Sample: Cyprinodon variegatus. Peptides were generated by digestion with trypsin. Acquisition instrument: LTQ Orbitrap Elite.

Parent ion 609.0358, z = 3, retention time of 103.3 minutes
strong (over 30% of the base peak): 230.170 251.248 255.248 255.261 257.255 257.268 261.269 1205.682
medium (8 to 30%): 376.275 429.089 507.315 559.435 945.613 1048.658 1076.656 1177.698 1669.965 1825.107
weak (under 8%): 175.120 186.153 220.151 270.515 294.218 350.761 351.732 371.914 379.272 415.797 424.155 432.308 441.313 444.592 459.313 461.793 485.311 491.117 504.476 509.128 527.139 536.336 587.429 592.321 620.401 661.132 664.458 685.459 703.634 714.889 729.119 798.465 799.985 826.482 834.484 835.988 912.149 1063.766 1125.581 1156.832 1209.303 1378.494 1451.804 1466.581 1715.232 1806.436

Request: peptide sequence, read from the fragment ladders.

Precursor m/z 609.0358 at 3+ works out to 1824.086 Da neutral mass.

y series, read from the C-terminus, beginning at water plus a proton (19.018):
y1 376.275: +357.257 = K(+229.16)
y2 507.315: +131.040 = M
y3 620.401: +113.086 = L/I
y 1125.581: +505.180 = a gap of unknown composition
End of the y ladder to MH+: 699.51 = a gap (could be K(+229.16) + L/I, after taking off the terminal +229.16, in either order)

b-ion ladder, read starting at the N-terminus, from a single proton (1.007):
b1 587.429: +586.422 = K(+229.16) with the terminal +229.16
b 945.613: +358.184 = a gap of unknown composition
b 1076.656: +131.043 = M
b 1205.682: +129.026 = E
From the final b ion to the full peptide (MH+, water subtracted): 601.40 = a gap of unknown composition

Between the cleavages of b 587.429 and y 1125.581, by the precursor mass: 113.09 = L/I
Between the cleavages of b 945.613 and y 1125.581, by the precursor mass: 245.09 = a gap (could be M + N, in either order)

That gives [TMT6plex]-K[TMT6plex]L(245.09 Da)MELMK[TMT6plex]; these steps do not settle the rest. L = Leu or Ile.

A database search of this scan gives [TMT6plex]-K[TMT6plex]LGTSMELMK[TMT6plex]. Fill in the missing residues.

GTS weighs 245.101, for the gap of 245.09.
Calculated mass 1824.082 Da; observed 1824.086 Da.

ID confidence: confident
Peak assignments: cleaved tag (230.170); b(1)++ (294.218); b(2)++ (350.761); y(1) (376.275); b(3)++ (379.272); y(2) (507.315); a(1) (559.435); b(1) (587.429); y(3) (620.401); b(5) (945.613); a(6) (1048.658); b(6) (1076.656); y(8) (1125.581); a(7) (1177.698); b(7) (1205.682)